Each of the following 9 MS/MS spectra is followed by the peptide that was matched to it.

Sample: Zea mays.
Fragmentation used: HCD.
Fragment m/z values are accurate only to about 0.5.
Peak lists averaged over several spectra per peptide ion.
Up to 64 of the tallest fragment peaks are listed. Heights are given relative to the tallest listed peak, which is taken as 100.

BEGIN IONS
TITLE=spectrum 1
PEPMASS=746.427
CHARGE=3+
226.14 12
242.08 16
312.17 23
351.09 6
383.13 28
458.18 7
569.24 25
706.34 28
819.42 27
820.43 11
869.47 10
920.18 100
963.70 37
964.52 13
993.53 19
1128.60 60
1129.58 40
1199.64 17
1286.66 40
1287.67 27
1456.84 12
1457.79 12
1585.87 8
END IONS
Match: IVVSPGVEGISAPLVLHGHDLK (90%)
Formula: C102H169N27O29
Stretches of unproven order: I1-V3, P5-V7, G9-I10, P13-V15, G18-K22
Identified fragments:
y2-H2O+	242.08
b3+	312.17
y5+	569.24
y6+	706.34
y7+	819.42
y18++	920.18
y19++	963.70
y10+	1128.60
y10+ 13C	1129.58
y11+	1199.64
y12+	1286.66
y12+ 13C	1287.67
y14+	1456.84
y14+ 13C	1457.79
y15+	1585.87

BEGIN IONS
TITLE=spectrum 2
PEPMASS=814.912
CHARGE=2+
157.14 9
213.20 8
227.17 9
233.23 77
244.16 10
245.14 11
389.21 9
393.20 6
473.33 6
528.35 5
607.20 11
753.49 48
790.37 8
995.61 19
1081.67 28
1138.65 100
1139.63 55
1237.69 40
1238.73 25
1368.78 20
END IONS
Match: IFMVGSGALGC[Carbamidomethyl]EFLK (90%)
Formula: C74H117N17O20S2
Stretches of unproven order: I1-F2, S6-L9, G10-K15
Identified fragments:
a2+	233.23
b2-NH3+	244.16
y3-H2O+	389.21
b4-H2O+	473.33
y6+	753.49
y10+	1081.67
y11+	1138.65
y11+ 13C	1139.63
y12+	1237.69
y12+ 13C	1238.73
y13+	1368.78

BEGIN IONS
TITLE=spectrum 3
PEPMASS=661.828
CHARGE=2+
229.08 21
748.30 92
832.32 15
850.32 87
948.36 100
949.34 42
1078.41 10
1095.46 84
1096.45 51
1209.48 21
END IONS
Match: INFVTWSQDGR (90%)
Formula: C59H87N17O18
Stretches of unproven order: V4-T5, W6-R11
Identified fragments:
y6+	748.30
y7-NH3+	832.32
y8+	948.36
y8+ 13C	949.34
y9-NH3+	1078.41
y9+	1095.46
y9+ 13C	1096.45
y10+	1209.48

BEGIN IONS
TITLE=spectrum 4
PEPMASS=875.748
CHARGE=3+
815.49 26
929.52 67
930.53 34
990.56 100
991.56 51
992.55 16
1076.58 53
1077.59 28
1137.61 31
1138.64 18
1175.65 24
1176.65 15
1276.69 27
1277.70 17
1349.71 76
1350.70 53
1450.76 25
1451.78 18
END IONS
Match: KGTNTSPENFVTPDFPATWGAMEK (90%)
Formula: C117H173N29O38S
Stretches of unproven order: K1-E8, P13-D14, P16-K24
Identified fragments:
b8+	815.49
b9+	929.52
b9+ 13C	930.53
y9+	990.56
y9+ 13C	991.56
b10+	1076.58
b10+ 13C	1077.59
y10+	1137.61
y10+ 13C	1138.64
b11+ or b22++	1175.65
b12+	1276.69
b12+ 13C	1277.70
y12+	1349.71
y12+ 13C	1350.70
y13+	1450.76
y13+ 13C	1451.78

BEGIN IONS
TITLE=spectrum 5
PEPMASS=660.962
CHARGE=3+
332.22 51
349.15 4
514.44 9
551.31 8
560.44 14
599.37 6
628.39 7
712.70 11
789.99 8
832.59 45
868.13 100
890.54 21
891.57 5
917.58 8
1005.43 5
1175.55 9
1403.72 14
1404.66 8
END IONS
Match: FVASGC[Carbamidomethyl]TAC[Carbamidomethyl]HC[Carbamidomethyl]VALDAGGK (90%)
Formula: C81H129N25O27S3
Stretches of unproven order: S4-C9, C11-A13, L14-D15, A16-K19
Identified fragments:
y4+	332.22
y10++	514.44
y6+	560.44
y16++	832.59
y17++	868.13
y9+	890.54
y9+ 13C	891.57
y18++	917.58
b13-H2O+	1403.72
b13-H2O+ 13C	1404.66

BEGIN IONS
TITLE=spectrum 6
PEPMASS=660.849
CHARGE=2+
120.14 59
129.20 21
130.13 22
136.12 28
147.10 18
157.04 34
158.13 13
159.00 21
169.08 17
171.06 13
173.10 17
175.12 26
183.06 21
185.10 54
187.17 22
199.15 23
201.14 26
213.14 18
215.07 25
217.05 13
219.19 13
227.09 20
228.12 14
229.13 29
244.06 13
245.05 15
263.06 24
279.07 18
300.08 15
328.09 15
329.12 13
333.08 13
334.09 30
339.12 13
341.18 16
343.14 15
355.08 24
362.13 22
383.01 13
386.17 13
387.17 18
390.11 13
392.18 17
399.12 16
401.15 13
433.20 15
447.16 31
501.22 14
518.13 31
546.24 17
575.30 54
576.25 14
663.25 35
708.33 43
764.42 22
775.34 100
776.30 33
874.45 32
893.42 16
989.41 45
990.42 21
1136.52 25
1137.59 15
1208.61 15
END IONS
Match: LAFDVLSGGAGASR (99%)
Formula: C57H93N17O19
Stretches of unproven order: L1-A2, L6-S7, G9-A10, A12-S13
Identified fragments:
F immonium	120.14
a2+ or y1-H2O+	157.04
y1+	175.12
b2+	185.10
y2-H2O+	244.06
y2-NH3+	245.05
y3+	333.08
y4+	390.11
b4+	447.16
y6-NH3+	501.22
y6+	518.13
b5+	546.24
y7+	575.30
y7+ 13C	576.25
y9+	775.34
y9+ 13C	776.30
y10+	874.45
y11+	989.41
y11+ 13C	990.42
y12+	1136.52
y12+ 13C	1137.59

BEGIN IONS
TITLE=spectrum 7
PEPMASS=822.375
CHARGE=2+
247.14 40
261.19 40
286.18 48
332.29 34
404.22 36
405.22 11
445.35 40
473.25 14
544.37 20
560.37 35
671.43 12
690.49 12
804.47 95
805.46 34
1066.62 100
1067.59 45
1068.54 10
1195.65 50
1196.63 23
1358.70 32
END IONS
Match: GVEYEYVDEDLANK (99%)
Formula: C72H106N16O28
Protein: Glutathione transferase GST 23 (Q9FQA3)
Stretches of unproven order: G1-E3, Y6-V7, D8-E9, N13-K14
Identified fragments:
y2+	261.19
b3+	286.18
y3+	332.29
y4+	445.35
y5+	560.37
y6-H2O+	671.43
y7+	804.47
y7+ 13C	805.46
y9+	1066.62
y9+ 13C	1067.59
y10+	1195.65
y10+ 13C	1196.63
y11+	1358.70

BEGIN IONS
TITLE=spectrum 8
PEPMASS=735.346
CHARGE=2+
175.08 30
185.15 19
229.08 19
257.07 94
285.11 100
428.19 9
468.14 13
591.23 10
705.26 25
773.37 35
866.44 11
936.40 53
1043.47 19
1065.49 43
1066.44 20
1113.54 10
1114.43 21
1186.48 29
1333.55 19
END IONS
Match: HFAAYDVDAWFK (90%)
Formula: C72H92N16O18
Stretches of unproven order: H1-F2, Y5-D6, V7-K12
Identified fragments:
a2+	257.07
b2+	285.11
b6+	705.26
y8+	1043.47
y9+	1114.43

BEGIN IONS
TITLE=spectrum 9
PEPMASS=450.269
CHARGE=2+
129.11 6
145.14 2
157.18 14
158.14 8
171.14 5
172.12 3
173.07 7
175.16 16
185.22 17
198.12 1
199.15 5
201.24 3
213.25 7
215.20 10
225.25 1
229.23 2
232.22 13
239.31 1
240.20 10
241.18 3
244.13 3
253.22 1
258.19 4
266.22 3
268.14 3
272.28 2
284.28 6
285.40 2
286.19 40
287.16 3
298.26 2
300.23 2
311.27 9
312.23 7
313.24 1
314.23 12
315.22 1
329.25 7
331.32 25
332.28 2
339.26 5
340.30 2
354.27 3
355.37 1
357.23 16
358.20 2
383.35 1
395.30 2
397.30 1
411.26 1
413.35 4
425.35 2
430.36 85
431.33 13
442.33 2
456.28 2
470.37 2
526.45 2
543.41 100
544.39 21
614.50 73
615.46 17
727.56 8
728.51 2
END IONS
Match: GDLAIVVGR (99%)
Formula: C39H70N12O12
Stretches of unproven order: G1-D2
Identified fragments:
a2+	145.14
y1-H2O+	157.18
b2+	173.07
y1+	175.16
y2-NH3+	215.20
y2+	232.22
a3+	258.19
b3-H2O+	268.14
b3+	286.19
y3-NH3+	314.23
a4+	329.25
y3+	331.32
b4-H2O+	339.26
b4+	357.23
b4+ 13C	358.20
y4+	430.36
y4+ 13C	431.33
b5+	470.37
y5+	543.41
y5+ 13C	544.39
y6+	614.50
y6+ 13C	615.46
y7+	727.56
y7+ 13C	728.51